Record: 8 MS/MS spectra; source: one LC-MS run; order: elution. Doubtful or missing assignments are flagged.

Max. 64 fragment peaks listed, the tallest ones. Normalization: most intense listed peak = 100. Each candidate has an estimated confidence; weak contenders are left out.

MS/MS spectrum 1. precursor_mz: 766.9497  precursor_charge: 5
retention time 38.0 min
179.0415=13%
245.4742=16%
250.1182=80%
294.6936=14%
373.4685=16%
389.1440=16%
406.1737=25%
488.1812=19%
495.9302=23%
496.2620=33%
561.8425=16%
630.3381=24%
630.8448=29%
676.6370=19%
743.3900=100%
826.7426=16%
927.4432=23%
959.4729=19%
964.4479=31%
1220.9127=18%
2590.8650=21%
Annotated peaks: no ion series assigned
Top candidate: none found

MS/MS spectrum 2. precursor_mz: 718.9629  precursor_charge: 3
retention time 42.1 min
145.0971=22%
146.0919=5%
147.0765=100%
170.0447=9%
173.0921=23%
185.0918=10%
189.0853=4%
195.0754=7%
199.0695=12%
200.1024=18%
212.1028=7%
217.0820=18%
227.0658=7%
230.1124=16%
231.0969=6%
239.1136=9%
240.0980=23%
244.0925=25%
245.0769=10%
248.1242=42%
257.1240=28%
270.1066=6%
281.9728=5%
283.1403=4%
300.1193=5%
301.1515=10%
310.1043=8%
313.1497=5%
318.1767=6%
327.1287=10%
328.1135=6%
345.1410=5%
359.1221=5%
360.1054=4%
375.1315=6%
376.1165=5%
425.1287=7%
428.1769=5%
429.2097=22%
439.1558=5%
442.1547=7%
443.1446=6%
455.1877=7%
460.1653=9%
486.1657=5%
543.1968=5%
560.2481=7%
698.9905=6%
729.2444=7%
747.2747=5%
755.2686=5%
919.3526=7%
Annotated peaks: 147.0765 [y1 +Q] | 248.1242 [y2 +T] | 173.0921 [b2 +TA] | 301.1515 [b3 +Q] | 429.2097 [b4 +Q] | 560.2481 [b5 +M] | 919.3526 [b8 +DED] | 230.1124 [y2-H2O] | 231.0969 [y2-NH3] | 283.1403 [b3-H2O] | 145.0971 [a2] | 189.0853 [DT-CO internal] | 199.0695 [DT-H2O internal] | 200.1024 [AQ internal] | 217.0820 [DT internal] | 227.0658 [DE-H2O internal] | 244.0925 [DQ internal] | 245.0769 [DE internal] | 257.1240 [QQ internal] | 327.1287 [QTD-H2O internal] | 345.1410 [QTD internal] | 359.1221 [DQD internal] | 360.1054 [DED internal] | 375.1315 [QMD internal] | 376.1165 [MDE internal] | 460.1653 [TDQD internal]
Top candidate: TAQQMDEDTAQQTDQDTTQ 90%
Mods: none; Molecular formula: C82H131N25O41S; Calculated mass: 2153.8655 Da; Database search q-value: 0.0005; Protein match: Uncharacterized protein (LOC102148236, A0A9L0RG39); Residues: 376-394

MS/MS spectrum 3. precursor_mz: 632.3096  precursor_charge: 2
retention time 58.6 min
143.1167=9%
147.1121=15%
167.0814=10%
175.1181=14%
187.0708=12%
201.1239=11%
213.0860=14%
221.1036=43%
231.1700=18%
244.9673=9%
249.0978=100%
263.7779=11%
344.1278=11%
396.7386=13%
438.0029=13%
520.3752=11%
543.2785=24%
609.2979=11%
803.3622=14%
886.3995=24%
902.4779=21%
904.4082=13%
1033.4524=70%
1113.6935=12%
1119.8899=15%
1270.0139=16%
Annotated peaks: 231.1700 [y2 +VI] | 543.2785 [b5] | 803.3622 [b7 +ME] | 904.4082 [b8 +T] | 1033.4524 [b9 +E] | 886.3995 [b8-H2O]
Top candidate: KVEGEMETEVI 90%
Mods: none; Molecular formula: C53H90N12O21S; Calculated mass: 1262.6064 Da; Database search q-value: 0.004; Protein match: Epidermal growth factor receptor kinase substrate 8-like protein 1 (EPS8L1, A0A9L0RE96); Residues: 707-717

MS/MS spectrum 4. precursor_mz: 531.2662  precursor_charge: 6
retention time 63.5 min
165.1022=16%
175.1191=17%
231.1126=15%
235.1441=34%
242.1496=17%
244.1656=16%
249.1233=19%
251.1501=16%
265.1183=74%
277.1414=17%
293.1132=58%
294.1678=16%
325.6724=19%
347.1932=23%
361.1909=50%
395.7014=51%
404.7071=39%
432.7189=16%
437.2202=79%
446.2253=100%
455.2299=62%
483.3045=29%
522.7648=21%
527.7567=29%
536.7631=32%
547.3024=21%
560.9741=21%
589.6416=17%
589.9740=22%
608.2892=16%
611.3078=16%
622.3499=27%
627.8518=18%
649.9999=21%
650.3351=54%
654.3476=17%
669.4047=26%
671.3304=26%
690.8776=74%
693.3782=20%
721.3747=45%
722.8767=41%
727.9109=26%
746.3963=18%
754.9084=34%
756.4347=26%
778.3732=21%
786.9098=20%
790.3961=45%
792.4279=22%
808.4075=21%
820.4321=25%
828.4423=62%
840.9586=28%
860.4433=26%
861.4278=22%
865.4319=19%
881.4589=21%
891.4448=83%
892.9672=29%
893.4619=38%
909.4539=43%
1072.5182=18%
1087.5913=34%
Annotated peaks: 244.1656 [y2 +PK] | 547.3024 [y4 +M[Oxidation]R] | 820.4321 [y7 +SSV] | 654.3476 [y11++] | 722.8767 [y12++ +H] | 786.9098 [y13++ +Q] | 860.4433 [y14++ +F] | 671.3304 [y16+++ +YE] | 251.1501 [b2 +LH] | 650.3351 [b6] | 325.6724 [b6++] | 721.3747 [b7 +A] | 361.1909 [b7++] | 808.4075 [b8 +S] | 404.7071 [b8++] | 909.4539 [b9 +T] | 455.2299 [b9++] | 1072.5182 [b10 +Y] | 536.7631 [b10++] | 483.3045 [y4-CH4SO] | 669.4047 [y6-CH4SO] | 756.4347 [y7-CH4SO] | 1087.5913 [y10-CH4SO] | 622.3499 [y11-CH4SO++] | 690.8776 [y12-CH4SO++] | 754.9084 [y13-CH4SO++] | 828.4423 [y14-CH4SO++] | 790.3961 [b8-H2O] | 395.7014 [b8-H2O++] | 891.4448 [b9-H2O] | 446.2253 [b9-H2O++] | 527.7567 [b10-H2O++] | 693.3782 [a7] | 881.4589 [a9] | 265.1183 [TY internal] | 293.1132 [YE internal] | 294.1678 [HR internal]
Top candidate: LHRDAGASTYVYEFQHRPSFSSVM[Oxidation]RPK 98%
Mods: oxidation on M24; Molecular formula: C141H212N42O41S; Calculated mass: 3181.5516 Da; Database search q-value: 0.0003; Protein match: Carboxylic ester hydrolase (LOC100050685, A0A9L0SFT5); Residues: 422-448

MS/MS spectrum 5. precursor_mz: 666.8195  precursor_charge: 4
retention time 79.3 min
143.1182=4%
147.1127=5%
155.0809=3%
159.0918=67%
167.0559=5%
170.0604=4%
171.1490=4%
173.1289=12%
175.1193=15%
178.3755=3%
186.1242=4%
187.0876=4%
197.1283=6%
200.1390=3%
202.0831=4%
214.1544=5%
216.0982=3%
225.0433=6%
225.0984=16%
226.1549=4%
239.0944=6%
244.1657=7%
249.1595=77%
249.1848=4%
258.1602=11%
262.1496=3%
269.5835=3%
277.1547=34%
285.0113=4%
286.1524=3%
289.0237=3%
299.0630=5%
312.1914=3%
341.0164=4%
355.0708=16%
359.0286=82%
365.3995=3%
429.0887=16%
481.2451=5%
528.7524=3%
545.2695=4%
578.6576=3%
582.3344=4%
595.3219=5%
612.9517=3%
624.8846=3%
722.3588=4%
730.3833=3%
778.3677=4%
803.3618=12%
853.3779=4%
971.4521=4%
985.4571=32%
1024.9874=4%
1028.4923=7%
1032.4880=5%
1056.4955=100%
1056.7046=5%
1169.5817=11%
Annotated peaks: no ion series assigned
Top candidate: not identified

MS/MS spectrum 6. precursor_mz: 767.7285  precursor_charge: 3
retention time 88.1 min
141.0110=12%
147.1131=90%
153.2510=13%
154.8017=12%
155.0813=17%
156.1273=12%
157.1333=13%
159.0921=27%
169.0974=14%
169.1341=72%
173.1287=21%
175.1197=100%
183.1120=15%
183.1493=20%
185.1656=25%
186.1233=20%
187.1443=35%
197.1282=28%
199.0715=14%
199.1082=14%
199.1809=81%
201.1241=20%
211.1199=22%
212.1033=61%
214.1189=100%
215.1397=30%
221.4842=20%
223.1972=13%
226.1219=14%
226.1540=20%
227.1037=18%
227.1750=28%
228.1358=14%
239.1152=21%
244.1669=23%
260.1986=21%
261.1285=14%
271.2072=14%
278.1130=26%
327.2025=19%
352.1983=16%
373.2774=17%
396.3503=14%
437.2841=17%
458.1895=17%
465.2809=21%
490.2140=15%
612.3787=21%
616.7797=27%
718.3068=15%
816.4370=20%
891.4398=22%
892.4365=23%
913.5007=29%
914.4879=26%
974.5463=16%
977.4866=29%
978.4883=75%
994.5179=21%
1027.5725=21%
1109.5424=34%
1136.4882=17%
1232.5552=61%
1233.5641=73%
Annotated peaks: no ion series assigned
Top candidate: not identified

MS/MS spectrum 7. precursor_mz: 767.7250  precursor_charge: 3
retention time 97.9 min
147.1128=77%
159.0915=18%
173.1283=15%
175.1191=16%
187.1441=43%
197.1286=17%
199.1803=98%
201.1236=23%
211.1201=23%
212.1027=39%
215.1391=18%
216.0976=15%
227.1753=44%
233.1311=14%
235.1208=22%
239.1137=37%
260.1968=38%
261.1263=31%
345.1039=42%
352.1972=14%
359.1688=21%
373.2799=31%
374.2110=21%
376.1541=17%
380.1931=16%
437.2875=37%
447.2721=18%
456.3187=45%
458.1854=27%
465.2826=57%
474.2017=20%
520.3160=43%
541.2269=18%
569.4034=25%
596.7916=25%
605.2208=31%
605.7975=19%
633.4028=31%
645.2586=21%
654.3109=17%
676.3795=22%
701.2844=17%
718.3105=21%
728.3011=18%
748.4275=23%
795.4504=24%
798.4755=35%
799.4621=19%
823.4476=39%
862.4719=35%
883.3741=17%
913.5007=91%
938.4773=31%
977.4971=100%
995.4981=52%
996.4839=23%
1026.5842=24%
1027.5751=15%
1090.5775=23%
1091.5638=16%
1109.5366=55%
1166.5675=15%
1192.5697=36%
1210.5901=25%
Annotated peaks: no ion series assigned
Top candidate: unknown

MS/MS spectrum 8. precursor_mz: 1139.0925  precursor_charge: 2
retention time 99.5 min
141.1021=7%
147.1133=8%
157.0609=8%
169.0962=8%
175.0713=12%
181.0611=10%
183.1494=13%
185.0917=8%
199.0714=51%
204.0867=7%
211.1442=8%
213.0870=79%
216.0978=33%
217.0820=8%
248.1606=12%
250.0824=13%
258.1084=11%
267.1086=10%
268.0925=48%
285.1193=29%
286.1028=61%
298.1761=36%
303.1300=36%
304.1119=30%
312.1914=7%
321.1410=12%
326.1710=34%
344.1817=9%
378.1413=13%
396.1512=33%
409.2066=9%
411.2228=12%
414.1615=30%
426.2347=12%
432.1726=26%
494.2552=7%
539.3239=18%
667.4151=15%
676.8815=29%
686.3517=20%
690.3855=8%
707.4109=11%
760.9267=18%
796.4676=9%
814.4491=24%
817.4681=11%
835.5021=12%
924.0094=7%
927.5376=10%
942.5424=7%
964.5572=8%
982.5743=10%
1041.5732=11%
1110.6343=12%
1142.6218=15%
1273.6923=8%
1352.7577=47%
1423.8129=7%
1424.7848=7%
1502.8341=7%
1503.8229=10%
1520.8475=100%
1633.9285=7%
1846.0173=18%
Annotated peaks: 147.1133 [y1 +K] | 248.1606 [y2 +T] | 411.2228 [y3 +Y] | 686.3517 [y5 +FQ] | 814.4491 [y6 +K] | 927.5376 [y7 +L] | 1041.5732 [y8 +N] | 1142.6218 [y9 +T] | 1352.7577 [y11 +PL] | 676.8815 [y11++] | 1520.8475 [y13 +PA] | 760.9267 [y13++] | 1633.9285 [y14 +I] | 817.4681 [y14++] | 1846.0173 [y16 +PD] | 217.0820 [b2 +[Acetyl]-SS] | 304.1119 [b3 +S] | 432.1726 [b4 +Q] | 1502.8341 [y13-H2O] | 1503.8229 [y13-NH3] | 199.0714 [b2-H2O] | 286.1028 [b3-H2O] | 414.1615 [b4-H2O] | 141.1021 [PA-CO internal] | 157.0609 [SS-H2O internal] | 169.0962 [PA internal] | 175.0713 [SS internal] | 183.1494 [IP-CO internal] | 185.0917 [PD-CO internal] | 211.1442 [IP internal] | 213.0870 [PD internal] | 216.0978 [SQ internal] | 285.1193 [SSQ-H2O internal] | 303.1300 [SSQ internal] | 312.1914 [PLT internal] | 326.1710 [PDI internal] | 426.2347 [PLTN internal] | 667.4151 [PLTNLK internal]
Top candidate: [Acetyl]-SSSQPDIPAPLTNLKFQYTK 99%
Mods: acetylation on the N-terminus; Molecular formula: C103H161N25O33; Calculated mass: 2276.1689 Da; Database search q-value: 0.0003; Protein match: aldehyde dehydrogenase (NAD(+)) (ALDH1A1, A0A3Q2HFL4); Residues: 32-51

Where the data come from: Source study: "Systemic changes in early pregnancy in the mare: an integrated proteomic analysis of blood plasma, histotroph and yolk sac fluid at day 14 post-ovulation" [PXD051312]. Sample organism: Equus caballus. The study examines systemic proteome changes in early equine pregnancy by comparing blood plasma from pregnant and non-pregnant Thoroughbred mares at day 14 after ovulation. Plasma results were aligned with proteomes of uterine fluid (histotroph) and conceptus yolk sac fluid from 14-day pregnant mares. Protease used: trypsin. How were the ions fragmented? By HCD.